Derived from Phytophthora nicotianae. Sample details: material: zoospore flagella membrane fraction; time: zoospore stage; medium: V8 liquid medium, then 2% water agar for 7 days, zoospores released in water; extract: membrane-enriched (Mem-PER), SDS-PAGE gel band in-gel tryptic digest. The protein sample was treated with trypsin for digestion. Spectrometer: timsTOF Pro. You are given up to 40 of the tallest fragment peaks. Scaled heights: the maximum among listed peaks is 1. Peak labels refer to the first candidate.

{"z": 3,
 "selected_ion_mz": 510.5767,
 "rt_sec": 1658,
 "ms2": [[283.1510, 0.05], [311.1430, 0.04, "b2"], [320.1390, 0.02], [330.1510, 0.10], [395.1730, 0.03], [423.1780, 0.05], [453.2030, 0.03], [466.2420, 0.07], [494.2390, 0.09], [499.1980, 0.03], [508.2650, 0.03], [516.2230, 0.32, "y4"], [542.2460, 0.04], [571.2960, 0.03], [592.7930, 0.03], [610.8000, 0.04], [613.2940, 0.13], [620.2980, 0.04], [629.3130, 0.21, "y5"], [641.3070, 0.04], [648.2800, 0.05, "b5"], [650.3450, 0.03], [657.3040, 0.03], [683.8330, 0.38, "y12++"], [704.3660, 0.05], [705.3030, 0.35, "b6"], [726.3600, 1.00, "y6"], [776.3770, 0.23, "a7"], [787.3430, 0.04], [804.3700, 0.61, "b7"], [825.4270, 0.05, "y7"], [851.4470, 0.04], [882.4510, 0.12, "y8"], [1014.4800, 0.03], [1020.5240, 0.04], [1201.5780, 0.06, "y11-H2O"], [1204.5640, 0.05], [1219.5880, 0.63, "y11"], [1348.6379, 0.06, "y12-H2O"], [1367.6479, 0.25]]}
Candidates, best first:
#1 YFAEHGVPLWSSH (confidence 0.99)
Theoretical neutral mass: 1528.7099 Da; Cleavages seen: 7 of 12; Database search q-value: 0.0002; Observed mass: 1528.708 Da